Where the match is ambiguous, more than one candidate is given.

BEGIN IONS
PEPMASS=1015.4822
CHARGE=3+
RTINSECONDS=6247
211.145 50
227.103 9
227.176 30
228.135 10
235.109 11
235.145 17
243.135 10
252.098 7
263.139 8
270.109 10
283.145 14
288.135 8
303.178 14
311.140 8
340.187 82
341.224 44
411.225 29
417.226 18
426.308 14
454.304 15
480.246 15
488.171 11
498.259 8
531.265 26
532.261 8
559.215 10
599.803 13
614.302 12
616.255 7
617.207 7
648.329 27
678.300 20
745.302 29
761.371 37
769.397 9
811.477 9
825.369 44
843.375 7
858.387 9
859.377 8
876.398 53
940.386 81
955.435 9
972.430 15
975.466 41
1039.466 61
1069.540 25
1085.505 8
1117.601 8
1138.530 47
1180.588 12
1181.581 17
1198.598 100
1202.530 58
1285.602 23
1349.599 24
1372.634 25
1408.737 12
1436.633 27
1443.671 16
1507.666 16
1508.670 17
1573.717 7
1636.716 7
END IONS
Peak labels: 303.18 [y2]; 417.23 [y3]; 531.27 [y4]; 678.30 [y5]; 825.37 [y6]; 1039.47 [y8]; 1202.53 [y9]; 1349.60 [y10]; 1436.63 [y11]; 1507.67 [y12]; 1636.72 [y13]; 227.18 [b2]; 454.30 [b4]; 811.48 [b7]; 1198.60 [b10]; 599.80 [b10++]; 648.33 [b11++]; 1408.74 [b12]; 769.40 [b13++]; 614.30 [y5-CH4SO]; 761.37 [y6-CH4SO]; 876.40 [y7-CH4SO]; 975.47 [y8-CH4SO]; 1138.53 [y9-CH4SO]; 1285.60 [y10-CH4SO]; 1372.63 [y11-CH4SO]; 1443.67 [y12-CH4SO]; 1180.59 [b10-H2O]; 1181.58 [b10-NH3]; 426.31 [a4]; 211.15 [int PL]; 227.10 [int EP]; 228.14 [int LN]; 235.11 [int SF]; 235.15 [int YV-CO]; 243.14 [int LE]; 263.14 [int YV]; 283.15 [int FY-CO]; 311.14 [int FY]; 340.19 [int EPL]; 411.23 [int PLEA]; 498.26 [int PLEAS]; 1508.67 [y12 isotope]
Candidate: LLNIKNDEEEPLEASFYVDFM[+15.9949]NNQR
Est. probability: 0.99
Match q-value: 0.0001
Precursor neutral mass: 3043.425 Da

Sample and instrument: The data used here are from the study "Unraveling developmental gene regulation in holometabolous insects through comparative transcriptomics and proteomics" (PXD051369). Material from Bombyx mori was analysed. The sample: material: whole animal; time: egg, freshly laid (white); stage: egg. Protein cleavage by trypsin. Which instrument and fragmentation? Orbitrap Exploris 480 and HCD.